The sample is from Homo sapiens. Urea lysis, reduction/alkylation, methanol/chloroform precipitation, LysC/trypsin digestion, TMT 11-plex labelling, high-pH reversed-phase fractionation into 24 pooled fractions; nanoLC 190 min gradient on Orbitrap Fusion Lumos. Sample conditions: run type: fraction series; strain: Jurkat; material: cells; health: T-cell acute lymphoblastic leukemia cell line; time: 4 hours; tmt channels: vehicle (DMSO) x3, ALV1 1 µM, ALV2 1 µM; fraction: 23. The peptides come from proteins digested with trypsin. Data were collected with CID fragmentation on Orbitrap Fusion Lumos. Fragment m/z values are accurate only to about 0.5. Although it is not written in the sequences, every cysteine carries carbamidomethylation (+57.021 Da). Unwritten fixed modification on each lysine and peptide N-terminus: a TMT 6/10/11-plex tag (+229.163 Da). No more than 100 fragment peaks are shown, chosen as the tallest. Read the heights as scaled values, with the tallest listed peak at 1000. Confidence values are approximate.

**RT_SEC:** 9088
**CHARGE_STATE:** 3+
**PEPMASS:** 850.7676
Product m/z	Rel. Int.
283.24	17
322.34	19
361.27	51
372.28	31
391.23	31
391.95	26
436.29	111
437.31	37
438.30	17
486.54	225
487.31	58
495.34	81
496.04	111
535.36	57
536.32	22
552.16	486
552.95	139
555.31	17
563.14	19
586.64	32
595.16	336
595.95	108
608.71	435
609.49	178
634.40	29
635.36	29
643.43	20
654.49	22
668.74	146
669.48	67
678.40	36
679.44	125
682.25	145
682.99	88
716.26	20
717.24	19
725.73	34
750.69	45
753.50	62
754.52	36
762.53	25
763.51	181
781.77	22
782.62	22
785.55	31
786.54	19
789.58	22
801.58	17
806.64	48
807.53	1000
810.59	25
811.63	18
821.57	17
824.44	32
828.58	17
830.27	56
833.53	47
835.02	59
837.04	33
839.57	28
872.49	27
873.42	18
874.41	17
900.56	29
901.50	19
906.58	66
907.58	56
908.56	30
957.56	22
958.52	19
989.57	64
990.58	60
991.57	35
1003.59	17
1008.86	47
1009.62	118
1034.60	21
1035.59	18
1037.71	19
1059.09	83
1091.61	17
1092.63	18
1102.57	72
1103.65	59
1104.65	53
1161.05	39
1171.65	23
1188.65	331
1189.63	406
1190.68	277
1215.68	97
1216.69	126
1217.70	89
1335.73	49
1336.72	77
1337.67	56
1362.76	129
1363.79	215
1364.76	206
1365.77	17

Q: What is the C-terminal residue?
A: Arginine (R).

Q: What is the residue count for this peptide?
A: A total of 22 residues.

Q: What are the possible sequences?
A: MPGQCSVLLFPGQGSQVVGM(+15.99)GR
Match probability: 0.99

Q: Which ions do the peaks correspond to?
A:
436.29 → y(4)
535.36 → y(5)
634.40 → y(6)
762.53 → y(7)
906.58 → y(9)
1034.60 → y(10)
1091.61 → y(11)
595.16 → y(12)++
1335.73 → y(13)
668.74 → y(13)++
643.43 → b(4)
989.57 → b(7)
495.34 → b(7)++
1102.57 → b(8)
552.16 → b(8)++
1215.68 → b(9)
608.71 → b(9)++
1362.76 → b(10)
682.25 → b(10)++
1009.62 → y(19)-H2O++
872.49 → b(6)-H2O
1188.65 → y(12) or b(21)++
437.31 → y(4) isotope
536.32 → y(5) isotope
873.42 → b(6)-H2O isotope
1035.59 → y(10) isotope
1103.65 → b(8) isotope

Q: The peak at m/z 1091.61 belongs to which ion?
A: The annotation at m/z 1091.61 is y(11), which stands for the last 11 residues (GQGSQVVGMGR), charge 1+.

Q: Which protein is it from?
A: Malonyl-CoA-acyl carrier protein transacylase, mitochondrial (MCAT, Q8IVS2), residues 58 to 79.